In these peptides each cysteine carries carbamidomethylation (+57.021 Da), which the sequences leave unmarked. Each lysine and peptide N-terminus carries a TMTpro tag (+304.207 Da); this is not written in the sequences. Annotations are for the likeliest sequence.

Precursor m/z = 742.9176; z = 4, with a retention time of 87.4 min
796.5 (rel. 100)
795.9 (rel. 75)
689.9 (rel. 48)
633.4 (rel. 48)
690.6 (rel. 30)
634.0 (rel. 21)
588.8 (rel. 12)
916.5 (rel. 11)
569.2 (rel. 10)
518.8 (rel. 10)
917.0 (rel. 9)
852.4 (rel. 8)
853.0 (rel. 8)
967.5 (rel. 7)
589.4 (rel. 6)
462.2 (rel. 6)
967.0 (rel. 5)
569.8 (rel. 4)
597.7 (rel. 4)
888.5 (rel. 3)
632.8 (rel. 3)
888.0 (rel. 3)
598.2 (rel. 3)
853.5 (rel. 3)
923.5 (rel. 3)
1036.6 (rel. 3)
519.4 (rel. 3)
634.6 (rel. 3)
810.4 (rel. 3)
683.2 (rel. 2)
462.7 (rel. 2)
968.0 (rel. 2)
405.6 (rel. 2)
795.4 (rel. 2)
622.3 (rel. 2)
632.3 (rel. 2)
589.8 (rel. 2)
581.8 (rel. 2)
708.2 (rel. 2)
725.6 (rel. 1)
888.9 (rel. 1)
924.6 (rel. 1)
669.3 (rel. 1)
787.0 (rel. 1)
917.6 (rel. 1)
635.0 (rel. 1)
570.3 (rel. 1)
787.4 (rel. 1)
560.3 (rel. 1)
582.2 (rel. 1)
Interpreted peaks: 795.9 [y11 2+] | 852.4 [y12 2+ +L] | 888.0 [y13 2+ +A] | 916.5 [y14 2+ +G] | 967.0 [y15 2+ +T] | 810.4 [b5] | 923.5 [b6 +L] | 1036.6 [b7 +I] | 518.8 [b7 2+] | 633.4 [b10 2+ +TGA] | 689.9 [b11 2+ +L] | 589.4 [y2-H2O] | 924.6 [b6 iso1]
Candidate peptides:
1) AYAEALITGALPETTPTDIEKR [very high, 99%]
Calculated mass: 2967.6414 Da
Mass error: -0.0 ppm
From protein: Putative DNA-binding protein (KY5_3491, A0A291Q9Y5)
Location: 126-147
Species: Streptomyces formicae
Observed mass: 2967.641 Da

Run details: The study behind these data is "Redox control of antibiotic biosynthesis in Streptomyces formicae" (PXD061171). The sample is from Streptomyces formicae. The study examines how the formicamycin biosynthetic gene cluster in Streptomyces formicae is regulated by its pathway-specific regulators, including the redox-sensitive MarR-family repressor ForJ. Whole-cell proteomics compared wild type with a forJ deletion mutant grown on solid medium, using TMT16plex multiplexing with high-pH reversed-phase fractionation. Experimental condition: material: whole-cell biomass; medium: SFM agar; time: 5 days growth. For digestion, trypsin was used. MS2 spectra: CID, acquired on Orbitrap Eclipse. Low-resolution MS/MS; allow 0.5 m/z on fragment masses.